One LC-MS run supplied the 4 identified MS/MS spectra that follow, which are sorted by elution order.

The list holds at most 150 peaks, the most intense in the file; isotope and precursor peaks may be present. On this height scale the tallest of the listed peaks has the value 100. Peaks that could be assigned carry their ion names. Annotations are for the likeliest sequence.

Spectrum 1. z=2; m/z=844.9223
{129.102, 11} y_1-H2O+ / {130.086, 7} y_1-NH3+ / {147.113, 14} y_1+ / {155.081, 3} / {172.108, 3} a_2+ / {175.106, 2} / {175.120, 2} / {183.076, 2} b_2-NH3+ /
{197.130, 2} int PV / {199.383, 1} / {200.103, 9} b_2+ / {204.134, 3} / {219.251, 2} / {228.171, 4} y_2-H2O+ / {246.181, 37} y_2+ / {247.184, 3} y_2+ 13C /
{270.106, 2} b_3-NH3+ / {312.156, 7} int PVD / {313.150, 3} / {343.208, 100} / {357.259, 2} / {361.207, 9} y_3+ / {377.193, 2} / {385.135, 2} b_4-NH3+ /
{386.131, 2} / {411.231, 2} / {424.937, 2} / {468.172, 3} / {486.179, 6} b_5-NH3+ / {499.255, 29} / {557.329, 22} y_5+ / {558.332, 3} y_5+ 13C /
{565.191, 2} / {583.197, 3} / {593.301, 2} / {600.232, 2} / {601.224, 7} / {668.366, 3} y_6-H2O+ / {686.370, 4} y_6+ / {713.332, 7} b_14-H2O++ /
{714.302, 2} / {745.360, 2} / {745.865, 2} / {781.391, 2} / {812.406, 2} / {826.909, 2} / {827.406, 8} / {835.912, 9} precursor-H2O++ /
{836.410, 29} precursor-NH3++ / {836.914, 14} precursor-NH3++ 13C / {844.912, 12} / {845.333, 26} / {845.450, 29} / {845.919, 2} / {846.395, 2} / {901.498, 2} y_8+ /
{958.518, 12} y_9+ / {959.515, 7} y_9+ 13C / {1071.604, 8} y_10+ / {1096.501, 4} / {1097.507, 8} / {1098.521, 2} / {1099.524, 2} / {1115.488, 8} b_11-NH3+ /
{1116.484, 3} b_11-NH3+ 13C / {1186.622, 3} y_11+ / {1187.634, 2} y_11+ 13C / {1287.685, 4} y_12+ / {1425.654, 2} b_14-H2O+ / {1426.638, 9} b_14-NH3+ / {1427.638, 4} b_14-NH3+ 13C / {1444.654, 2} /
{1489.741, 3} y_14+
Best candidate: QASDTDLGSKEPVDVK (99%)
PTMs: none | Neutral mass: 1687.830 Da

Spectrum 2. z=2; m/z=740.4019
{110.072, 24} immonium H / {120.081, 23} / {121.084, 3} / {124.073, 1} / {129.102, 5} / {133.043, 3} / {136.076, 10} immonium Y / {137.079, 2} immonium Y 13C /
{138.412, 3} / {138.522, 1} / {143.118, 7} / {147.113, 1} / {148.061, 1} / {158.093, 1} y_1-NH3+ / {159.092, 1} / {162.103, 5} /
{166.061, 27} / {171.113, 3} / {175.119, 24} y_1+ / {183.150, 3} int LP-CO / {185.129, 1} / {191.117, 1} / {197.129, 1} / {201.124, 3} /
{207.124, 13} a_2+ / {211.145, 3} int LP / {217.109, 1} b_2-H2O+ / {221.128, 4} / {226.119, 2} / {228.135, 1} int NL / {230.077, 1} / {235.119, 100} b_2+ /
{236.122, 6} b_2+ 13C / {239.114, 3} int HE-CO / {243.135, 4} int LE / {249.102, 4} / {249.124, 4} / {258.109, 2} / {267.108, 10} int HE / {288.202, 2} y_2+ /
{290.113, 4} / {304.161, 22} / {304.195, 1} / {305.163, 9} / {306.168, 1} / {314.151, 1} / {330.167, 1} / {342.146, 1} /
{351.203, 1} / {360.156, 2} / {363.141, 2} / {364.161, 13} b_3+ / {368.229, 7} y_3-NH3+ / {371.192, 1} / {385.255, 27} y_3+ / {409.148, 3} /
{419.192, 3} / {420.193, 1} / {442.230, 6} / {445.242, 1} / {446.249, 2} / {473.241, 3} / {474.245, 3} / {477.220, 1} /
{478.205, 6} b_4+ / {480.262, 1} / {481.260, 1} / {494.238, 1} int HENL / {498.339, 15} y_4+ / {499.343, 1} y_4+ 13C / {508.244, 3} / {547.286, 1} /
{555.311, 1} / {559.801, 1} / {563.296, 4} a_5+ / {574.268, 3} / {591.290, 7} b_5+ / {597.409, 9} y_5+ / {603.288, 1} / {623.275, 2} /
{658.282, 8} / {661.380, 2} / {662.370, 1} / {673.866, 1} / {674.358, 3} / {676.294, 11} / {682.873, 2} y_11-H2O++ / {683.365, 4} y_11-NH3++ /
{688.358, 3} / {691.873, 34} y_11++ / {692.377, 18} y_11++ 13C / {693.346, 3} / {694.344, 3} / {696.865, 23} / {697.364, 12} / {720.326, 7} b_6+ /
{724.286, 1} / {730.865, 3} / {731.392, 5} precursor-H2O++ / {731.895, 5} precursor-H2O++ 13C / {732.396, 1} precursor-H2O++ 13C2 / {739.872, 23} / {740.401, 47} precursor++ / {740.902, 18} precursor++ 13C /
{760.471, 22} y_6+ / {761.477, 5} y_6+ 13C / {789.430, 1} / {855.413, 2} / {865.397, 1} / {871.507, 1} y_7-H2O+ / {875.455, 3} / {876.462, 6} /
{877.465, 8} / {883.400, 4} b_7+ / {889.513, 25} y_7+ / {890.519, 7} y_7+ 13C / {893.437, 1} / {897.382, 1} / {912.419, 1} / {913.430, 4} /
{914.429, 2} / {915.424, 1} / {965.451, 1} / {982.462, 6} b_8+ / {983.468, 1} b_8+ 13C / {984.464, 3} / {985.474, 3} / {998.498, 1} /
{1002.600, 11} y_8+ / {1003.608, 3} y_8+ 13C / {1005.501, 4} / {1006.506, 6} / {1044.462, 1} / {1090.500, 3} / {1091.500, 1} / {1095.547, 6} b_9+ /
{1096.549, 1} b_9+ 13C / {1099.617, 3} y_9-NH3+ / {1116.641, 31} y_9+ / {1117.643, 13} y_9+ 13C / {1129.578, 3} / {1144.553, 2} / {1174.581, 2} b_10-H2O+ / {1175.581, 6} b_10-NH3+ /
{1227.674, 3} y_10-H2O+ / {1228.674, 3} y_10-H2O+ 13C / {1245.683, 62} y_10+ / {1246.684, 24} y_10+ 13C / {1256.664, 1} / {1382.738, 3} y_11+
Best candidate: PHENLEYVLPIR (99%)
PTMs: none | Neutral mass: 1478.789 Da

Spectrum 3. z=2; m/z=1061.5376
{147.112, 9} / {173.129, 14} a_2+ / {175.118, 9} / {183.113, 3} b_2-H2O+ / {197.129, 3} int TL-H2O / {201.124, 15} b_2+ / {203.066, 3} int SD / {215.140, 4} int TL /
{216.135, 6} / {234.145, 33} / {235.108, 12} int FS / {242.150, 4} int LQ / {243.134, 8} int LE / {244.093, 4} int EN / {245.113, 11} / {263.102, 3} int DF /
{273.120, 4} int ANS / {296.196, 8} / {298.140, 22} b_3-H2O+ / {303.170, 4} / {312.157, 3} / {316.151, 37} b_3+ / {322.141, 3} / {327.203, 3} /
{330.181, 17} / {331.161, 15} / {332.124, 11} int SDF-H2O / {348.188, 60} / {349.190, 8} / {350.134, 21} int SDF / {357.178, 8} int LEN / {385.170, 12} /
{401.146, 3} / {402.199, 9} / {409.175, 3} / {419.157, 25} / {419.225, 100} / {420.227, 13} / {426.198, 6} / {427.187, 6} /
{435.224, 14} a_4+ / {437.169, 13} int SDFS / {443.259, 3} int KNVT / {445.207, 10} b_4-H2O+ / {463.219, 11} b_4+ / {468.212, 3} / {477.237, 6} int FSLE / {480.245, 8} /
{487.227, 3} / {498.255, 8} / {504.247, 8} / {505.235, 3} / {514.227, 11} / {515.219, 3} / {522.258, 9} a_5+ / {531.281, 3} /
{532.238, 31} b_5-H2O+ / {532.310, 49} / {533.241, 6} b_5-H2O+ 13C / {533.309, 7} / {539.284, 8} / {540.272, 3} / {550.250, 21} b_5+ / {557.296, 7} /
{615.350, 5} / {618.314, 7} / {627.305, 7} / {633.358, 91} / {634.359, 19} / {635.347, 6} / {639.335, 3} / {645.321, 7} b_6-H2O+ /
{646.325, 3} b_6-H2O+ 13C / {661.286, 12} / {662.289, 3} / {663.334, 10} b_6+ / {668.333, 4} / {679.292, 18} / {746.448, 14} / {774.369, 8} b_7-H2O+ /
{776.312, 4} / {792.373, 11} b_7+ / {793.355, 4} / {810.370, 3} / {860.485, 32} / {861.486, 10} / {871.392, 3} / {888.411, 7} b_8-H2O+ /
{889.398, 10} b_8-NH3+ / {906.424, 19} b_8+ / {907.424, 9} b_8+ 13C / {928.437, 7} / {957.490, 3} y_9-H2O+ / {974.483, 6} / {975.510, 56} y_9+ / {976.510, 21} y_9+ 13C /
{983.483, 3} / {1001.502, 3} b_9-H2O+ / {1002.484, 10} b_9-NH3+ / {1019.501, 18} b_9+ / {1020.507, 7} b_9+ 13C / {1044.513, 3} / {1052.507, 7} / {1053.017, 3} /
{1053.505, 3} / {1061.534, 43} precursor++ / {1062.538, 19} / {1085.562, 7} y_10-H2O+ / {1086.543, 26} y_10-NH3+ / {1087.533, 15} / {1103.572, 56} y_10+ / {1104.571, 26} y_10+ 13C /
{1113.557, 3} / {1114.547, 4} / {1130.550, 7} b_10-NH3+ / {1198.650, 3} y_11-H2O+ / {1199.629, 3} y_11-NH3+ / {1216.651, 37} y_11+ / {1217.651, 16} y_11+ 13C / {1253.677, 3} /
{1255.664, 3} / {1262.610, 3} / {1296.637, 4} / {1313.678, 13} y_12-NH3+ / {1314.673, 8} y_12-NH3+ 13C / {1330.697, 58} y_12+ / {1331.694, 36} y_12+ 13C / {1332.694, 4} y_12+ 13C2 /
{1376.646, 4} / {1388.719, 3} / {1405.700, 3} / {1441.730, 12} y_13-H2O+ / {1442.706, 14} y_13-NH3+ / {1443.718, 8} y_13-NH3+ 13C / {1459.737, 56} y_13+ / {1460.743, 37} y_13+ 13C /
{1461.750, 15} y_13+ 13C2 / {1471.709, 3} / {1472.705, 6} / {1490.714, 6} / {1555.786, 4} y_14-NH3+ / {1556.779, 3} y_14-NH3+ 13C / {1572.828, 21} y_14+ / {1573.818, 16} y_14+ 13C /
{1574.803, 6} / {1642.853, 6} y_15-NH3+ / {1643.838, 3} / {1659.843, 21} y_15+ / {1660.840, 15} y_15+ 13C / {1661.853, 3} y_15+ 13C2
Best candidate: ISDFSLENLQKNVTLANSE (99%)
PTMs: none | Neutral mass: 2121.061 Da

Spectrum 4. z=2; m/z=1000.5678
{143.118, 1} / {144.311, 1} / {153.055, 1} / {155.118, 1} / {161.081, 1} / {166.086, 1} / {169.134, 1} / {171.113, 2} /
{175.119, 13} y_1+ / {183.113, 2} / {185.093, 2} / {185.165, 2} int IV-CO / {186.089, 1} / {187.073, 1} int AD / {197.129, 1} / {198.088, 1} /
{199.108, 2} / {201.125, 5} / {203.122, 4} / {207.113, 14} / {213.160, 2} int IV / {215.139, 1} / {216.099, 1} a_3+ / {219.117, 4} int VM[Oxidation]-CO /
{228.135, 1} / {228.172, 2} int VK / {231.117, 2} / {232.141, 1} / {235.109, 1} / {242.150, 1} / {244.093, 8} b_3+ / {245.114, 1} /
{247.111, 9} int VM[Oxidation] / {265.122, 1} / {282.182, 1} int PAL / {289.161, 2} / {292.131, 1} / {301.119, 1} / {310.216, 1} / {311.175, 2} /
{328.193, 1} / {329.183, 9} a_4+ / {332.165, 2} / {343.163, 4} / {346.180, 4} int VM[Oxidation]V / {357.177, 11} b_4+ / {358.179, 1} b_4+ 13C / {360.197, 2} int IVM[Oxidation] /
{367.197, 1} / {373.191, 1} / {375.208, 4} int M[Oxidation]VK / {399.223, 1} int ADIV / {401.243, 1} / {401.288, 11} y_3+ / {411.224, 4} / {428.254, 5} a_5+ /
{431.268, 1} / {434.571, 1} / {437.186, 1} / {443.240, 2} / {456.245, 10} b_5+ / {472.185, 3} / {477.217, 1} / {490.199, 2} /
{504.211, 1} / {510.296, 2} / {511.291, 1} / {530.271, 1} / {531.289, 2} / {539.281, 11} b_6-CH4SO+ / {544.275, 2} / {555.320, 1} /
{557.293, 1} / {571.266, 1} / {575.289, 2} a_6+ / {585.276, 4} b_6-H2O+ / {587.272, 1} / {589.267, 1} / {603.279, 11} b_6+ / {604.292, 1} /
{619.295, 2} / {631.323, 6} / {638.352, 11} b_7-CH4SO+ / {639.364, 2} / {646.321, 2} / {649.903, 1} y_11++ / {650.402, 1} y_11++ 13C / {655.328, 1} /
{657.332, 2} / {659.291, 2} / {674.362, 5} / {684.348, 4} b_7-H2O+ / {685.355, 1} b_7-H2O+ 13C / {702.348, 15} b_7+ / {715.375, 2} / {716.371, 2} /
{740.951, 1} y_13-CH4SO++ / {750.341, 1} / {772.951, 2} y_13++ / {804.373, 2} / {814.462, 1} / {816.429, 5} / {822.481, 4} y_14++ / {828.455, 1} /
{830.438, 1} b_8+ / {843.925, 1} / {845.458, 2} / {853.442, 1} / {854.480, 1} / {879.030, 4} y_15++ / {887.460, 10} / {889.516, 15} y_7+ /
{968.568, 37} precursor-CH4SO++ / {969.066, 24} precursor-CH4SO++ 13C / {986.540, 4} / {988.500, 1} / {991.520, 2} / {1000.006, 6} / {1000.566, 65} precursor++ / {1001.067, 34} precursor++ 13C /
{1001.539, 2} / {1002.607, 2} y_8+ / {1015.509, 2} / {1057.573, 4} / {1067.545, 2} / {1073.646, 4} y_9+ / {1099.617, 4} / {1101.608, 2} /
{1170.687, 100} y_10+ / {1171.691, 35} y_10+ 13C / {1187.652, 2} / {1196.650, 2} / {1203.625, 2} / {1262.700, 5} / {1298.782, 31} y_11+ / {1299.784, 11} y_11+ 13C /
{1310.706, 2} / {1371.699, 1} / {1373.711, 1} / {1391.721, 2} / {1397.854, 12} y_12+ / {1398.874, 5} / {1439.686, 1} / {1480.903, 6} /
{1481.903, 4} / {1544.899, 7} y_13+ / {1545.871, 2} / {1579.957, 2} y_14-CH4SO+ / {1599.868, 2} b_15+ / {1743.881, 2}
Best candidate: GADIVM[Oxidation]VKPALPYLDIIR (99%)
PTMs: oxidation on M6 | Neutral mass: 1999.121 Da

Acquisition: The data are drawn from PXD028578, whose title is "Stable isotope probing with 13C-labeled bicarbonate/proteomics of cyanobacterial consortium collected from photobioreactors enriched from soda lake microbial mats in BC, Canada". The sample originates from Phormidium sp. OSCR. Stable isotope probing with 13C-bicarbonate combined with metaproteomics was used to follow carbon transfer from the cyanobacterium Candidatus Phormidium alkaliphilum to heterotrophic members of an alkaliphilic soda-lake consortium. Cultures from a stirred photobioreactor received 2% 13C bicarbonate under a 16:8 h light:dark cycle. Samples were taken initially and at the end of each day and night over two days. Cell pellets lysed in SDT buffer with bead beating and heating; FASP tryptic digestion; nanoLC on 50 cm PepMap C18 column, 260 min gradient, Q Exactive Plus Orbitrap; 13C/12C of peptides by Calis-p. Proteins were proteolysed with trypsin. Fragmentation method: HCD.